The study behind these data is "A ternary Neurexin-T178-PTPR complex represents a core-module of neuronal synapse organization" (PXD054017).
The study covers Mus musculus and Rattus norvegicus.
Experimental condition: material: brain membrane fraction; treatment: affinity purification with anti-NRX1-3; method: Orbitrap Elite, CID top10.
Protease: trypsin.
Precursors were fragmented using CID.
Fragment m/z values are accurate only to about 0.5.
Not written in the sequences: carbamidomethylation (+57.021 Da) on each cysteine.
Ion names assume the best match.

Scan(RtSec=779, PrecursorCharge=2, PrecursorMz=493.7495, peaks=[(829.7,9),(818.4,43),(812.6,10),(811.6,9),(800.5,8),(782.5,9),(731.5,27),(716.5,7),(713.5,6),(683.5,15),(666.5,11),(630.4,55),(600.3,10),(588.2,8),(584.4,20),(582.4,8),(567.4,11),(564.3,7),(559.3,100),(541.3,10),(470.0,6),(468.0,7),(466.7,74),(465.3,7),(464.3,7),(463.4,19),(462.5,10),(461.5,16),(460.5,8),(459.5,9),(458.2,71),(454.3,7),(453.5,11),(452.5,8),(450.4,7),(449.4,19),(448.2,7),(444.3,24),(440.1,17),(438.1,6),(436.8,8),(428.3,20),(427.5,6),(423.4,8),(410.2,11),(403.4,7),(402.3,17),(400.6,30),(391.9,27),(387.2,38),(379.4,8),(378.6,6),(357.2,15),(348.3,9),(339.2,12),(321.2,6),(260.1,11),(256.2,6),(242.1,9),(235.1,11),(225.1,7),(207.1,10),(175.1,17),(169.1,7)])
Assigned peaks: 169.1 = b2; 175.1 = y1; 256.2 = b3; 339.2 = b4-H2O; 357.2 = b4; 387.2 = y3; 410.2 = b5-H2O; 428.3 = b5; 458.2 = y9++; 541.3 = y5-H2O; 559.3 = y5; 582.4 = b7-H2O; 600.3 = b7; 630.4 = y6; 713.5 = y7-H2O; 731.5 = y7; 800.5 = y8-H2O; 818.4 = y8
ID: APSTAATPDR 99%
Mods: none
Precursor error: +1.6 ppm
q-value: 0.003
Measured neutral mass: 985.484 Da
Residues whose order the peaks leave open: A6-T7, P8-D9